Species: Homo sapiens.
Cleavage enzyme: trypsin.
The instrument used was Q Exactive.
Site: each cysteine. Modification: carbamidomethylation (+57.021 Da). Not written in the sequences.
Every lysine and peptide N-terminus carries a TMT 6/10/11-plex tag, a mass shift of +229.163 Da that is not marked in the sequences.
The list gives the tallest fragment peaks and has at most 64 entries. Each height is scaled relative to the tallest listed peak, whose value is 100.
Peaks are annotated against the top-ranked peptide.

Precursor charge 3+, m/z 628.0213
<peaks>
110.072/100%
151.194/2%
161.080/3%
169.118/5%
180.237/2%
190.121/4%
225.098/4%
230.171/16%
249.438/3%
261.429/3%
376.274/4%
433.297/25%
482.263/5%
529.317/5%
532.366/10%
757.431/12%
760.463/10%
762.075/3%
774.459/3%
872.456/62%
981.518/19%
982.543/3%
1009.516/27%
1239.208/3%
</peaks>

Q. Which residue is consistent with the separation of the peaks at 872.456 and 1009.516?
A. The two peaks differ by 137.060; this matches histidine (H), residue mass 137.059.

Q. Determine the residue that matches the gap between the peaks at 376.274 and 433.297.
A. A residue mass of 57.021, that of glycine (G), matches the observed gap of 57.023.

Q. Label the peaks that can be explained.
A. imm. H = 110.072; cleaved tag = 230.171; y1 = 376.274; y2 = 433.297; b3 = 529.317; y3 = 532.366; b5 = 757.431; y5 = 760.463; b6 = 872.456; a7 = 981.518; b7 = 1009.516

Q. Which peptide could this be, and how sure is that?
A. IGELDDHLMPVGK (firm)

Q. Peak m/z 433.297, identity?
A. The identity of the m/z 433.297 peak is y2: the last 2 residues (GK), charge 1+.

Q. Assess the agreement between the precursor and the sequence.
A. The theoretical value, m/z 628.0218, yields a relative error of -0.8 ppm.

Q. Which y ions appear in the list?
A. y1, y2, y3 and y5.